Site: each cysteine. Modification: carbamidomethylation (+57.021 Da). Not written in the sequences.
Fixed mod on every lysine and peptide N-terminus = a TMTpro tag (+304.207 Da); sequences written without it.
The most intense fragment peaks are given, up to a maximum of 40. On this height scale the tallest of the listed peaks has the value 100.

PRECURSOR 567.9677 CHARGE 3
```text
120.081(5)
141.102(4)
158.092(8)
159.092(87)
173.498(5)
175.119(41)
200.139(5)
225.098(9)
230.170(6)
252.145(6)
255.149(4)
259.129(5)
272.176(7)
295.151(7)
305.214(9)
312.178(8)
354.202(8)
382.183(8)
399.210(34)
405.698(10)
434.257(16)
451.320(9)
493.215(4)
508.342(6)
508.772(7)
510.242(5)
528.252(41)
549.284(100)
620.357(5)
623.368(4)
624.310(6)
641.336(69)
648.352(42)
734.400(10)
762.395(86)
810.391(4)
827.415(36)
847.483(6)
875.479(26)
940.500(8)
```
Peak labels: 175.119 -> y1 | 312.178 -> y2 | 399.210 -> y3 | 528.252 -> y4 | 641.336 -> y5 | 827.415 -> y6 | 940.500 -> y7 | 434.257 -> b1 | 549.284 -> b2 | 648.352 -> b3 | 762.395 -> b4 | 875.479 -> b5 | 158.092 -> y1-NH3 | 295.151 -> y2-NH3 | 382.183 -> y3-NH3 | 510.242 -> y4-H2O | 624.310 -> y5-NH3 | 810.391 -> y6-NH3 | 405.698 -> y6-NH3 2+ | 620.357 -> a3 | 734.400 -> a4 | 847.483 -> a5 | 225.098 -> internal-SH | 159.092 -> Imm-W | 305.214 -> cleaved tag
Hits:
1) EDVNLWLESHR (prob. 0.99)
Modifications: only the fixed ones
Elemental formula: C69[13C]7H117N19[15N]2O23
Precursor error: +0.4 ppm
Matched intensity: 89%
Cleavages seen: 10 of 10
From protein: Sterile alpha motif domain containing 9 (Samd9, A0A0G2JVW6)
Protein positions: 17-27
Protein's organism: Rattus norvegicus
Neutral mass: 1700.881 Da
Residues the ladder does not order: none

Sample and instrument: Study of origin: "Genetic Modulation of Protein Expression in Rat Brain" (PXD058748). Source organism: Rattus norvegicus. Sample details: material: whole brain. enzyme=trypsin. Instrument: Orbitrap Fusion, HCD.